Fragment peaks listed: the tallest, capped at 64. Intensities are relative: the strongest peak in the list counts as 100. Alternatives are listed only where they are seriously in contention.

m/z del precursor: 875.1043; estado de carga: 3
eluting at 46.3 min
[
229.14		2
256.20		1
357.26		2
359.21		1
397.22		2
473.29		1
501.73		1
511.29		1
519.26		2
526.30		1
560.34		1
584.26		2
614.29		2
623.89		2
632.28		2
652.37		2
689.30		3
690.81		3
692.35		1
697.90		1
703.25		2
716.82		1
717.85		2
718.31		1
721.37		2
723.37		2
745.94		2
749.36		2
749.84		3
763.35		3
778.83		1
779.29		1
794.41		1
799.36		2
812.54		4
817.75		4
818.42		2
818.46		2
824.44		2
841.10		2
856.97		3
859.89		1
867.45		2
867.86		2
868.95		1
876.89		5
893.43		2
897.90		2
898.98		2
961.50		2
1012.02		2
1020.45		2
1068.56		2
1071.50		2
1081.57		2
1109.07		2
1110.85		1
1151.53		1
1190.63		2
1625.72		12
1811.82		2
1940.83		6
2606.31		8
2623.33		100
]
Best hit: TAAYGHFGRDDADFTWEVVKPLK
Estimated probability: 90%
Monoisotopic mass: 2622.2867 Da
Backbone bonds with an ion: 8 of 22
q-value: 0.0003
Observed mass: 2622.291 Da
Fragment annotation: b13++ at 689.30; y7 at 812.54; y21+++ at 817.75; b16-NH3++ at 897.90; y17++ at 1012.02; b18++ at 1020.45; y19++ at 1109.07; b15 at 1625.72; b16 at 1811.82; b17 at 1940.83; parent at 2623.33

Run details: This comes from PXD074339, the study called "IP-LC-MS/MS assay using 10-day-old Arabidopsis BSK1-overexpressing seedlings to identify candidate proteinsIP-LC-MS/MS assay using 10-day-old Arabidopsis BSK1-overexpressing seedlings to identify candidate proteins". This sample is of Arabidopsis thaliana origin. Sample details: material: seedlings; time: 10 days; extract: anti-GFP immunoprecipitation. Digest: trypsin. Acquisition: CID on timsTOF Pro.